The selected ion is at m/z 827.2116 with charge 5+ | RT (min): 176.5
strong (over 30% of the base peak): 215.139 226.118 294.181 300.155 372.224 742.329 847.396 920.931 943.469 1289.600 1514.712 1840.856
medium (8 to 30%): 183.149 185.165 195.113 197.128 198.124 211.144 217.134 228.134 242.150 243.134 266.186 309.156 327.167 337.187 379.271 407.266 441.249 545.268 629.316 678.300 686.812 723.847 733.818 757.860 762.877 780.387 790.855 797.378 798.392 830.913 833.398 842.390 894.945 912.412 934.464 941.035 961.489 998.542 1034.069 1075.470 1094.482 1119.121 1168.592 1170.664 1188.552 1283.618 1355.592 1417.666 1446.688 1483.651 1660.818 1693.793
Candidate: YNAGLHWDHFNQPIFPPVIPQTLYDAVRPEEDPQK
Chance of being right: 90%
Formula: C192H275N49O54; Mass error: -1.5 ppm; Matched intensity: 68%; Backbone bonds with an ion: 15 of 34; Protein's organism: Chlorobaculum tepidum; Observed mass: 4131.022 Da; Residues whose order the peaks leave open: Y1-W7, D8-H9, F10-N11, P16-I19, A26-D32, P33-K35
Marked peaks: 183.149 internal PI-28, 195.113 internal PP, 197.128 internal PV, 198.124 internal QP-28, 211.144 internal PI, 215.139 internal TL, 226.118 internal QP, 242.150 internal AGL, 294.181 internal PPV, 309.156 internal PQT-18, 327.167 internal PQT, 372.224 y3, 407.266 internal PPVI, 441.249 internal FPPV, 629.316 y16(3+), 678.300 b11(2+), 723.847 y12(2+), 733.818 b12-17(2+), 742.329 b12(2+), 780.387 y13(2+), 790.855 b13(2+), 830.913 y14(2+), 842.390 b7, 847.396 b14(2+), 894.945 y15(2+), 912.412 b15-17(2+), 920.931 b15(2+), 934.464 y16-18(2+), 943.469 y16(2+), 1094.482 b9, 1168.592 y10, 1283.618 y11, 1355.592 b11, 1446.688 y12, 1483.651 b12, 1660.818 y14, 1693.793 b14, 1840.856 b15

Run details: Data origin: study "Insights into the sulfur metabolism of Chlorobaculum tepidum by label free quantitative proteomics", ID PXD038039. Source organism: Chlorobaculum tepidum TLS. Cleaved with trypsin. Fragmentation | HCD.